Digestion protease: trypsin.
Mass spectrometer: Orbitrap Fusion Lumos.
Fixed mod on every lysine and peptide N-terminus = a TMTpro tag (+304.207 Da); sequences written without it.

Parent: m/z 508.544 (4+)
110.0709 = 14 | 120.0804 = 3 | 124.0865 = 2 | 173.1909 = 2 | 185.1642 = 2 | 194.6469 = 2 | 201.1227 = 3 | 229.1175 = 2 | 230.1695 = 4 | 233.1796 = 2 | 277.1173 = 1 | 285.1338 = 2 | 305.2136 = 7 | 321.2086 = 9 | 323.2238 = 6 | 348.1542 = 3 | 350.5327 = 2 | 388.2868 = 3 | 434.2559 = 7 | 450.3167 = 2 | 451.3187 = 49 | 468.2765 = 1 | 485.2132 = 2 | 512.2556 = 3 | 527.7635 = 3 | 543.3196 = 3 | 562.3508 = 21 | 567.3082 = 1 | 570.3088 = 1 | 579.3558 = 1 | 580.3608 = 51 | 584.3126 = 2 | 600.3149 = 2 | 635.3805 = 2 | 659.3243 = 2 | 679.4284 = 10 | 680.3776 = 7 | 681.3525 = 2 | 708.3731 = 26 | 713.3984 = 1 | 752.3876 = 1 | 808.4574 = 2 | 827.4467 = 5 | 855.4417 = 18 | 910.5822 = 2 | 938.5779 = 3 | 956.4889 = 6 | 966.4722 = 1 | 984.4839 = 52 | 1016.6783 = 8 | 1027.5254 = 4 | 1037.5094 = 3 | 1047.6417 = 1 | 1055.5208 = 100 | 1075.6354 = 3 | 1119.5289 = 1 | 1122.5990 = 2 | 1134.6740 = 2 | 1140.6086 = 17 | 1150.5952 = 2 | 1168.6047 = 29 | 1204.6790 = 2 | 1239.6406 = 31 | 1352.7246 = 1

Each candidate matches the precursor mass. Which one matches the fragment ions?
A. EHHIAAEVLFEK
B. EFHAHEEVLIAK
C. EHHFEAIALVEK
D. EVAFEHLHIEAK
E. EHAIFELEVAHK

Answer C: EHHFEAIALVEK. Matched b and y ions stand at 4 for A, 3 for B, 11 for C, 2 for D and 2 for E.

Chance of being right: 0.99
Assigned peaks:
b6 1055.5208
b5 984.4839
y2 580.3608
y1 451.3187
b8 1239.6406
b7 1168.6047
b3 708.3731
y2-H2O 562.3508
b4 855.4417
a7 1140.6086
H immonium 110.0709
y3 679.4284
intact tag 305.2136
b1 434.2559
a3 680.3776
a5 956.4889
a4 827.4467
a6 1027.5254
int(VE-CO) 201.1227
F immonium 120.0804
a2 543.3196
int(FEA) 348.1542
b6-H2O 1037.5094
int(HFEA) 485.2132
b7-H2O 1150.5952
int(VE) 229.1175
int(HF) 285.1338
int(FE) 277.1173
b5-H2O 966.4722
b9 1352.7246